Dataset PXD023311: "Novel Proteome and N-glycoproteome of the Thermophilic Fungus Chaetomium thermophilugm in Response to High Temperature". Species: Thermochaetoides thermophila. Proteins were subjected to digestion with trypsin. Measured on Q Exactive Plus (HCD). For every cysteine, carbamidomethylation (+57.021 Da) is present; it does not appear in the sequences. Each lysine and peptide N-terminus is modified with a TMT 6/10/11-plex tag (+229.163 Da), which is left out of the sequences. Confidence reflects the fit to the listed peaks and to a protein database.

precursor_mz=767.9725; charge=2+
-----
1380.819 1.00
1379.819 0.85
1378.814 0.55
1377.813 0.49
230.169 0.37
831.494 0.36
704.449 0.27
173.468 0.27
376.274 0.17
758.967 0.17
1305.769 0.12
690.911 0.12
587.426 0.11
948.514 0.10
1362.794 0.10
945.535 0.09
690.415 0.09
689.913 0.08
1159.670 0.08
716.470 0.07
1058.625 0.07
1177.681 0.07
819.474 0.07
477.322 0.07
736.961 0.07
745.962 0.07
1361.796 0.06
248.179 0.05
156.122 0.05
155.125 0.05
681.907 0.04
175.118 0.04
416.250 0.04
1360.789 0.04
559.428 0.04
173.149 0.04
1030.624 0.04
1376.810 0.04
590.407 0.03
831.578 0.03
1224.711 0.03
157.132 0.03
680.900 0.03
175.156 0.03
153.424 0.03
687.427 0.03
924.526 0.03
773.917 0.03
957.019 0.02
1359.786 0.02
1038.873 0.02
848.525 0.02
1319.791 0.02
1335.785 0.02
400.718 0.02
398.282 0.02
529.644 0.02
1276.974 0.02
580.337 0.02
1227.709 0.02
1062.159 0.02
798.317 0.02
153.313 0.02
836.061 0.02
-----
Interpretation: KEDNLTK
ID confidence: 0.99
Not ruled out: none
Mods: only the fixed ones | Calculated mass: 1533.9335 Da | Mass error: -2.0 ppm | Matched intensity: 31% | Bond coverage: 6 of 6 | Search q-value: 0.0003 | Protein match: Histone H1 (CTHT_0017090, G0S2F9) | Protein positions: 181-187 | Organism: Chaetomium thermophilum
Peak identities: whole tag 230.169, y1 376.274, y2 477.322, a1 559.428, b6++ 580.337, b1 587.426, y3 590.407, y4-NH3 687.427, y4 704.449, b2 716.470, prec-H2O++ 758.967, y5 819.474, b3 831.494, b4 945.535, y6 948.514, a5 1030.624, b5 1058.625, b6 1159.670